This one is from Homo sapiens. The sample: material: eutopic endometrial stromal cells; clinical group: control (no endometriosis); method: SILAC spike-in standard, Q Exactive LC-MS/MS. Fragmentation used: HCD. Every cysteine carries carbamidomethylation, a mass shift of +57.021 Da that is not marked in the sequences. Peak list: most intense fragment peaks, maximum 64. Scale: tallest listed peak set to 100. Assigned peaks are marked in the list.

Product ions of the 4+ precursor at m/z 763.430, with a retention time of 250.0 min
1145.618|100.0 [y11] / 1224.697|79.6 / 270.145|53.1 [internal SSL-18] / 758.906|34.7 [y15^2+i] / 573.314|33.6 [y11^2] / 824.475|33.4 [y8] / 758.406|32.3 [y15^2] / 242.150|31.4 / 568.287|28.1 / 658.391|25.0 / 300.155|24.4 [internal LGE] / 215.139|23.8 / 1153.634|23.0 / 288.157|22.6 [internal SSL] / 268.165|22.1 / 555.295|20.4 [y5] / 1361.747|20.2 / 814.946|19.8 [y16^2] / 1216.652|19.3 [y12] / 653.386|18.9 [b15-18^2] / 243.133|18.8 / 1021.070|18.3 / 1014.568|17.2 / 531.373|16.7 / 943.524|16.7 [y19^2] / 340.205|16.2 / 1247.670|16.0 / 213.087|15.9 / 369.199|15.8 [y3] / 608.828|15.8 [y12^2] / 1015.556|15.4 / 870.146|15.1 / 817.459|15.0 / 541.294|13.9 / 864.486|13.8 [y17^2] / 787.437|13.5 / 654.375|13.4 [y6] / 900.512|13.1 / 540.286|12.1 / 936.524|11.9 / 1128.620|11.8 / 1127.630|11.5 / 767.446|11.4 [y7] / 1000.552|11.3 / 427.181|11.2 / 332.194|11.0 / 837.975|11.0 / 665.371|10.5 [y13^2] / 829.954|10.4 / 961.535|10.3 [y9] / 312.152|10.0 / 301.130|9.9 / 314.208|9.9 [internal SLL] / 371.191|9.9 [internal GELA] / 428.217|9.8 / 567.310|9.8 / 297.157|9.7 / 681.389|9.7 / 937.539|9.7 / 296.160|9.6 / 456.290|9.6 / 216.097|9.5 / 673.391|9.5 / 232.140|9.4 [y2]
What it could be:
1) VVGPVGAGKSSLLSAVLGELAPSHGLVSVHGR (prob. 90%)
PTMs: none | Formula: C135H228N40O40 | Theoretical neutral mass: 3049.7037 Da | Protein: ATP-binding cassette sub-family C member 4 (ABCC4, O15439) | Observed mass: 3049.691 Da | Residues whose order the peaks leave open: V1-L13, S14-A15, G18-E19, P22-S23, S28-V29, G31-R32